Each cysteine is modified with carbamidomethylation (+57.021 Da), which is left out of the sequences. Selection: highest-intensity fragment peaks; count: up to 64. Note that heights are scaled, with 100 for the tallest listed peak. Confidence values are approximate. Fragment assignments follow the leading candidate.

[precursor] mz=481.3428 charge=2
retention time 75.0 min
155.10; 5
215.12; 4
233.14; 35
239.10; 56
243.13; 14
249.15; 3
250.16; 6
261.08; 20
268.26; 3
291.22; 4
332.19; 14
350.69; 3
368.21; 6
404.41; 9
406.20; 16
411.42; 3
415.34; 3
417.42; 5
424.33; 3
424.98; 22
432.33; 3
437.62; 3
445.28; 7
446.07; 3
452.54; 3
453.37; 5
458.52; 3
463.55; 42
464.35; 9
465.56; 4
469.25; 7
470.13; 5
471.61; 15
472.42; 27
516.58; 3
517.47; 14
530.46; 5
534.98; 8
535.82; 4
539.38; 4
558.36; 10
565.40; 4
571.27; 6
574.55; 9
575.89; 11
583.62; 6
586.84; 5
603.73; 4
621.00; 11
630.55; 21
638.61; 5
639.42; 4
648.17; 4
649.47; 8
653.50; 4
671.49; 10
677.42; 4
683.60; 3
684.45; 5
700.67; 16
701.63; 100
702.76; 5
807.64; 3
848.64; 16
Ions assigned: {"y1 +K[Label:13C(6)15N(2)]": 155.10, "y2 +K[Label:13C(6)15N(2)]": 291.22, "y3 +I": 404.41, "y4 +L": 517.47, "y5 +L": 630.55, "y6 +A": 701.63, "y7 +F": 848.64, "y7++": 424.98, "b2 +LF": 261.08, "b3 +A": 332.19, "b4 +L": 445.28, "b5 +L": 558.36, "b6 +I": 671.49, "b7 +K[Label:13C(6)15N(2)]": 807.64, "y6-H2O": 683.60, "b2-H2O": 243.13, "b6-H2O": 653.50, "a2": 233.14, "a5": 530.46, "precursor-H2O++": 472.42, "y6 isotope": 702.76}
First choice: LFALLIK[Label:13C(6)15N(2)]K[Label:13C(6)15N(2)] (confidence 0.99)
Modified residues: a heavy SILAC label on K7 and a heavy SILAC label on K8
Molecular formula: C36[13C]12H84N6[15N]4O9
Monoisotopic mass: 960.6707 Da
Error: +0.4 ppm
Intensity explained: 51%
Organism: Staphylococcus aureus
Order not fixed by the main ion series: none

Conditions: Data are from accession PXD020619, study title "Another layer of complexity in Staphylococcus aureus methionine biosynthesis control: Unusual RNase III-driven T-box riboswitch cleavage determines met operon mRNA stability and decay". Sampled organism(s): Staphylococcus aureus subsp. aureus str. Newman. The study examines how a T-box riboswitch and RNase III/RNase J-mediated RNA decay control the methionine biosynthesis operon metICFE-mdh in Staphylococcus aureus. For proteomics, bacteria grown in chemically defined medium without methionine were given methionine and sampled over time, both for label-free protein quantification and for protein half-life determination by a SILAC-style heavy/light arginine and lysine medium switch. The proteins had been digested by trypsin. For these spectra the fragmentation method was CID. Low-resolution MS/MS; allow 0.5 m/z on fragment masses.